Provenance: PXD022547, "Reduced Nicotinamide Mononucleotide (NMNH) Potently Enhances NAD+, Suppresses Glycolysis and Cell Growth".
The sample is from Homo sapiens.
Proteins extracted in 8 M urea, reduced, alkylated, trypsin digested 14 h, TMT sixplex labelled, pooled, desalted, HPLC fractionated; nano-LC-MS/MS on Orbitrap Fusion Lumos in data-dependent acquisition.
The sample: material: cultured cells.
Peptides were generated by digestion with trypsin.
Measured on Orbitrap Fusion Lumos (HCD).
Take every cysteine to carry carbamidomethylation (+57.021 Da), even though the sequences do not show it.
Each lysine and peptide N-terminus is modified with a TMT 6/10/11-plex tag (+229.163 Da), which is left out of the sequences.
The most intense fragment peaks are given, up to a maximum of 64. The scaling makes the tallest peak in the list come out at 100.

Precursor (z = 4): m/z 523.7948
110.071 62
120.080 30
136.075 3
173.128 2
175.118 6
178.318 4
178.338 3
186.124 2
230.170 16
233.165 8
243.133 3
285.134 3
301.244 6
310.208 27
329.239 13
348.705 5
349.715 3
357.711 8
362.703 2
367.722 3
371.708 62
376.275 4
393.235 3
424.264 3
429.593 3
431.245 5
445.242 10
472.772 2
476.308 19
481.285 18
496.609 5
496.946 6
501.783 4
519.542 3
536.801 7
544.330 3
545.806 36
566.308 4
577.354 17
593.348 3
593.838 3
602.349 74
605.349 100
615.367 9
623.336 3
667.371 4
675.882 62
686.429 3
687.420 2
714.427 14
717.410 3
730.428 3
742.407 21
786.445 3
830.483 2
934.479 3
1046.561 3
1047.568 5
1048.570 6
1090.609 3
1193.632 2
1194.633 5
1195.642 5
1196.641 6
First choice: VFEHFLENLDKSR (confident)
PTMs: only the fixed ones | Calculated monoisotopic mass: 2091.1519 Da | Mass error: -0.8 ppm | Bonds covered: 11 of 12 | Protein: DNA primase small subunit (PRIM1, P49642) | Position in protein: 394-406 | Organism: Homo sapiens | Precursor neutral mass: 2091.150 Da | Order taken from the database: K11-S12
Fragment annotation: {"imm(H)": 110.071, "imm(F)": 120.080, "y1": 175.118, "cleaved tag": 230.170, "int(LE)": 243.133, "int(HF)": 285.134, "a1": 301.244, "y3++": 310.208, "b1": 329.239, "b4-H2O++": 362.703, "y4++": 367.722, "b4++": 371.708, "y5++": 424.264, "b5++": 445.242, "y6-NH3++": 472.772, "b2": 476.308, "y6++": 481.285, "y10+++": 496.609, "y10+++ M+1": 496.946, "b6++": 501.783, "parent-NH3++++": 519.542, "y7-H2O++": 536.801, "y7++": 545.806, "b7++": 566.308, "a3": 577.354, "y8-H2O++": 593.348, "y8-NH3++": 593.838, "y8++": 602.349, "b3": 605.349, "y9-NH3++": 667.371, "y9++": 675.882, "y4-NH3": 717.410, "b4": 742.407, "y7": 1090.609}